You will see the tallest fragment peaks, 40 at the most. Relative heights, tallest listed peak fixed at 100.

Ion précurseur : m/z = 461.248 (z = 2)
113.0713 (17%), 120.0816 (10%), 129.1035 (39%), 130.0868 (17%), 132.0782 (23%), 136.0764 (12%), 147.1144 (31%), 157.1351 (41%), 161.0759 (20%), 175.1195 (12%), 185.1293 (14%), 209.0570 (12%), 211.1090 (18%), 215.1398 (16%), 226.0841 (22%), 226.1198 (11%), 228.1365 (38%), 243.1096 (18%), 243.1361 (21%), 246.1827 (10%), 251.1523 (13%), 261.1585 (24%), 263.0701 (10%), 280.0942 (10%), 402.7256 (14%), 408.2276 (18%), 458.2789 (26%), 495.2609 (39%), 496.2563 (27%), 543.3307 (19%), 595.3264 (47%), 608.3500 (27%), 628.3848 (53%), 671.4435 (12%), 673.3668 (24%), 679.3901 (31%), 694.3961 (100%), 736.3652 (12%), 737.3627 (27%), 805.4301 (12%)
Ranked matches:
  NQALSFNK (high)
Modified residues: none; Formula: C40H64N12O13; Bonds covered: 6 of 7; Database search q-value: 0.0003; Order not shown by the fragments: N1-Q2
Peaks accounted for:
F immonium 120.0816
y1-H2O 129.1035
y1-NH3 130.0868
y1 147.1144
b2-NH3 226.0841
b2 243.1096
y2 261.1585
y3 408.2276
y4 495.2609
b5-H2O 496.2563
y5 608.3500
y6 679.3901

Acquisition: Digestion enzyme: trypsin. How were the spectra acquired? On Orbitrap Fusion Lumos, using HCD.